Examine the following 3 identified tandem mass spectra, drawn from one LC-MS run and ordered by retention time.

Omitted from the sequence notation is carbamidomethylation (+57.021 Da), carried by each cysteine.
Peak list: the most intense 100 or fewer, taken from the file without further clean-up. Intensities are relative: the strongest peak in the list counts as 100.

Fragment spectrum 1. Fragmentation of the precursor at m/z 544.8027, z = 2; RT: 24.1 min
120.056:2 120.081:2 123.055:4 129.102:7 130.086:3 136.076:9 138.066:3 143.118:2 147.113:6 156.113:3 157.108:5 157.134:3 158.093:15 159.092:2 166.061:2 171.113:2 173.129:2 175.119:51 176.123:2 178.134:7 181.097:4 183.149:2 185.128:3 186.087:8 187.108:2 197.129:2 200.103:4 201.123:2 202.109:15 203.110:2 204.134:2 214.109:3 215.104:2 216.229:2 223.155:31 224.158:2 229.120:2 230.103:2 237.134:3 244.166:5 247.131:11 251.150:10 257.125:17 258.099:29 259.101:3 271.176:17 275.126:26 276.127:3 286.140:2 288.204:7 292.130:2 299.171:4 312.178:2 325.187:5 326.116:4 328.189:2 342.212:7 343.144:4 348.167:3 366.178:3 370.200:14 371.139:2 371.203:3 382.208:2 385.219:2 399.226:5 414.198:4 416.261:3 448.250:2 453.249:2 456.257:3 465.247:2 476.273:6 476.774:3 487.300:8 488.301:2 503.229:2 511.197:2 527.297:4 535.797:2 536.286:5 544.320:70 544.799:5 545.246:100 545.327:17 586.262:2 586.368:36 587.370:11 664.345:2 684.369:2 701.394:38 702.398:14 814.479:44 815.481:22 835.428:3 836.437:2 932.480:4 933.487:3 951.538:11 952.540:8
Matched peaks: 175.119 -> y1, 288.204 -> y2, 416.261 -> y3, 487.300 -> y4, 586.368 -> y5, 701.394 -> y6, 814.479 -> y7, 951.538 -> y8, 476.273 -> y8 2+, 275.126 -> b2, 157.108 -> y1-H2O, 158.093 -> y1-NH3, 271.176 -> y2-NH3, 684.369 -> y6-NH3, 399.226 -> y7-NH3 2+, 370.200 -> b3-H2O, 247.131 -> a2, 535.797 -> precursor-H2O 2+, 536.286 -> precursor-NH3 2+, 544.799 -> precursor 2+, 143.118 -> int. VA-CO, 171.113 -> int. VA, 187.108 -> int. DV-CO, 200.103 -> int. AQ, 201.123 -> int. ID-CO, 215.104 -> int. DV, 223.155 -> int. HI-CO, 229.120 -> int. ID, 251.150 -> int. HI, 286.140 -> int. DVA, 299.171 -> int. VAQ, 328.189 -> int. IDV, 366.178 -> int. HID, 414.198 -> int. DVAQ, 465.247 -> int. HIDV, 176.123 -> y1 iso1, 224.158 -> int. HI-CO iso1, 276.127 -> b2 iso1, 371.203 -> b3-H2O iso1, 476.774 -> y8 2+ iso1, 488.301 -> y4 iso1, 587.370 -> y5 iso1, 702.398 -> y6 iso1, 815.481 -> y7 iso1, 952.540 -> y8 iso1
Top hit: HHIDVAQIR
Confidence: 99%
Other contenders: none close
PTMs: none | Species: Proteus mirabilis | Observed mass: 1087.591 Da

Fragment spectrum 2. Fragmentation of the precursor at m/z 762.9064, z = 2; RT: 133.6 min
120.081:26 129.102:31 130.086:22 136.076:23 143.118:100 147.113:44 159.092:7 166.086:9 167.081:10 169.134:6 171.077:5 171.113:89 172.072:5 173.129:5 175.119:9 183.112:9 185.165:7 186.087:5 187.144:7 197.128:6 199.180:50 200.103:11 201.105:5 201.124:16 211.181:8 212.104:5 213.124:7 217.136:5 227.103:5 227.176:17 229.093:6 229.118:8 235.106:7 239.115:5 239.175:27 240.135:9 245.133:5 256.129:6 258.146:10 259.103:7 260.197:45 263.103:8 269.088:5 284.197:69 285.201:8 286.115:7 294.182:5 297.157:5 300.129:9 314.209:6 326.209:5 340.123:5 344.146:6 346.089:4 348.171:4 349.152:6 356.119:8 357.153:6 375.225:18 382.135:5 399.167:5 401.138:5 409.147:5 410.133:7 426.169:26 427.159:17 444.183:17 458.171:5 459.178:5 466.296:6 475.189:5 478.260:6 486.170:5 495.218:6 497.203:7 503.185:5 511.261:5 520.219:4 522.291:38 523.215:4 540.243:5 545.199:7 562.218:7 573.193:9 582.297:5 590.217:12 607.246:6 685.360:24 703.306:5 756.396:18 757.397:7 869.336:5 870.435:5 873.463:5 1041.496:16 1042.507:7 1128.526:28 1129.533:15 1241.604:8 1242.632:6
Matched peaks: 147.113 -> y1, 260.197 -> y2, 375.225 -> y3, 522.291 -> y4, 685.360 -> y5, 756.396 -> y6, 870.435 -> y7, 1041.496 -> y9, 1128.526 -> y10, 1241.604 -> y11, 171.113 -> b2, 284.197 -> b3, 129.102 -> y1-H2O, 130.086 -> y1-NH3, 466.296 -> b5-H2O, 143.118 -> a2, 172.072 -> int. GN, 173.129 -> int. LS-CO, 183.112 -> int. LS-H2O, 186.087 -> int. NA, 199.180 -> int. IL-CO, 201.124 -> int. LS, 227.176 -> int. IL, 229.093 -> int. NN, 229.118 -> int. DI, 235.106 -> int. AY, 240.135 -> int. LSG-H2O, 258.146 -> int. LSG, 259.103 -> int. SGN, 263.103 -> int. FD, 286.115 -> int. GNN, 300.129 -> int. NNA, 314.209 -> int. LLS, 349.152 -> int. NAY, 357.153 -> int. GNNA, 426.169 -> int. YFD, 497.203 -> int. AYFD, 120.081 -> F immonium, 136.076 -> Y immonium, 285.201 -> b3 iso1, 757.397 -> y6 iso1, 1042.507 -> y9 iso1, 1129.533 -> y10 iso1
Top hit: GILLSGNNAYFDIK
Confidence: 99%
Other contenders: none close
PTMs: none | Species: Proteus mirabilis | Observed mass: 1523.798 Da

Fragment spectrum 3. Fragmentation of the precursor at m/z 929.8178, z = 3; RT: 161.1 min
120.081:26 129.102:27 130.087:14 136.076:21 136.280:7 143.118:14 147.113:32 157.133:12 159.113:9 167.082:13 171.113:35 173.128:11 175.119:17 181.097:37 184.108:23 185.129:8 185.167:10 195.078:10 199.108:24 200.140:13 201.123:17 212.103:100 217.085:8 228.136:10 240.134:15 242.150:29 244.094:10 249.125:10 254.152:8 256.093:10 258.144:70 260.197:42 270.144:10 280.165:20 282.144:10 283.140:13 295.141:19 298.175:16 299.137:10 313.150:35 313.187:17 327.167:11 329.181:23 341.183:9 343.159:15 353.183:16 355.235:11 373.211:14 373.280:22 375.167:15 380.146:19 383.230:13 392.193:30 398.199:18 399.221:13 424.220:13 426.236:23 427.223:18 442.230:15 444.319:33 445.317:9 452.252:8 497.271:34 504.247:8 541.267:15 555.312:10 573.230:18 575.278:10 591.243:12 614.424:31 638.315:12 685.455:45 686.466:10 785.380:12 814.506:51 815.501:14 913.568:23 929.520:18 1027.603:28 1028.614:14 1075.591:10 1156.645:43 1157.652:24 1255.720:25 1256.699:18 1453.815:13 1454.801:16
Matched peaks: 147.113 -> y1, 260.197 -> y2, 373.280 -> y3, 444.319 -> y4, 614.424 -> y6, 685.455 -> y7, 814.506 -> y8, 913.568 -> y9, 1027.603 -> y10, 1156.645 -> y11, 1255.720 -> y12, 1453.815 -> y14, 258.144 -> b3, 329.181 -> b4, 129.102 -> y1-H2O, 130.087 -> y1-NH3, 240.134 -> b3-H2O, 398.199 -> b5-H2O, 497.271 -> b6-H2O, 242.150 -> int. GIA, 270.144 -> int. TAP, 280.165 -> int. PTV-H2O, 283.140 -> int. APN, 295.141 -> int. NPT-H2O, 298.175 -> int. PTV, 313.150 -> int. NPT, 313.187 -> int. AGLA, 327.167 -> int. GTAP, 343.159 -> int. VEN, 355.235 -> int. GLAL, 380.146 -> int. TYD, 442.230 -> int. VENV, 638.315 -> int. PNPTVE, 136.076 -> Y immonium, 1028.614 -> y10 iso1, 1157.652 -> y11 iso1
Top hit: SGIASVTYDGTAPNPTVENVEAGLALLK
Confidence: 99%
Other contenders: none close
PTMs: none | Species: Proteus mirabilis | Observed mass: 2786.432 Da

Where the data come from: Organisms in this study: Candida albicans and Proteus mirabilis HI4320. The sample: strain: HI4320; medium: KBM cell culture medium; treatment: none (unconditioned medium); time: 5 h. Enzymatic digestion was performed using trypsin. What were the spectra measured on? Q Exactive HF.